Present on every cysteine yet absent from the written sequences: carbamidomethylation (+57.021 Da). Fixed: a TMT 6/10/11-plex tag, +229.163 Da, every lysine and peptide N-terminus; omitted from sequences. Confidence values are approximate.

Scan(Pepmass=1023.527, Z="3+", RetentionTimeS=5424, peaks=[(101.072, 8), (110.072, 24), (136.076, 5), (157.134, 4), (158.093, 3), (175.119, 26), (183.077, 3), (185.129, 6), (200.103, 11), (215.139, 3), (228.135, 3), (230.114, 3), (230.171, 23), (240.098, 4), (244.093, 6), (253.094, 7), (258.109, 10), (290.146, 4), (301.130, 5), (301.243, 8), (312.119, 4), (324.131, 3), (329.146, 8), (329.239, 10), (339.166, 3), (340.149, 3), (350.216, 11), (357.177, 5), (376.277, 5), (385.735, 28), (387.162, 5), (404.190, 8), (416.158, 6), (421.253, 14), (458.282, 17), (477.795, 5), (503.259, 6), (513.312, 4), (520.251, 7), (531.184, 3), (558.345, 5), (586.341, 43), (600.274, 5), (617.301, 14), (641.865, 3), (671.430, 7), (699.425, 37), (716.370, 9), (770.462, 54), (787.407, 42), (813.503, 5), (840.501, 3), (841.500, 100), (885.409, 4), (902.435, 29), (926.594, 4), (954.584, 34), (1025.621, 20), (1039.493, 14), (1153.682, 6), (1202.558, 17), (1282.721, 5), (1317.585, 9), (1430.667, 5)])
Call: VEQIAAIAQELNELDYHDAVNVNDR - 0.99
Formula: C129[13C]4H211N36[15N]O46 | Calculated mass: 3067.5413 Da | Cleavages seen: 22 of 24 | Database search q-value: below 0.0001 | Protein: Alpha-actinin-2 (Actn2, Q9JI91) | Precursor neutral mass: 3067.559 Da
Matched peaks:
- 175.119: y1 +R
- 290.146: y2 +D
- 404.190: y3 +N
- 503.259: y4 +V
- 617.301: y5 +N
- 716.370: y6 +V
- 787.407: y7 +A
- 902.435: y8 +D
- 1039.493: y9 +H
- 520.251: y9++
- 1202.558: y10 +Y
- 1317.585: y11 +D
- 1430.667: y12 +L
- 329.239: b1 +V
- 458.282: b2 +E
- 586.341: b3 +Q
- 699.425: b4 +I
- 770.462: b5 +A
- 841.500: b6 +A
- 954.584: b7 +I
- 1025.621: b8 +A
- 1153.682: b9 +Q
- 1282.721: b10 +E
- 158.093: y1-NH3
- 387.162: y3-NH3
- 600.274: y5-NH3
- 885.409: y8-NH3
- 301.243: a1
- 558.345: a3
- 671.430: a4
- 813.503: a6
- 926.594: a7
- 157.134: internal IA-CO
- 185.129: internal IA
- 200.103: internal AQ
- 228.135: internal LN
- 230.114: internal EQ-CO
- 240.098: internal EQ-H2O
- 244.093: internal NE
- 253.094: internal HD
- 258.109: internal EQ
- 301.130: internal YH
- 324.131: internal HDA
- 329.146: internal AQE
- 339.166: internal ELN-H2O
- 357.177: internal ELN
- 416.158: internal DYH
- 531.184: internal DYHD
- 101.072: imm. Q
- 110.072: imm. H
- 136.076: imm. Y
- 230.171: intact tag

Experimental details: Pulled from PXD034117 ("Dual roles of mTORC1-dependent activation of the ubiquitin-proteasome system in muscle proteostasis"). Source organism: Mus musculus. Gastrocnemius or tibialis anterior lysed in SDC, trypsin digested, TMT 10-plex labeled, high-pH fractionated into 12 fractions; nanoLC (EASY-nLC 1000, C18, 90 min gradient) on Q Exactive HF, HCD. Protease for the digest: trypsin. Measured on Q Exactive HF.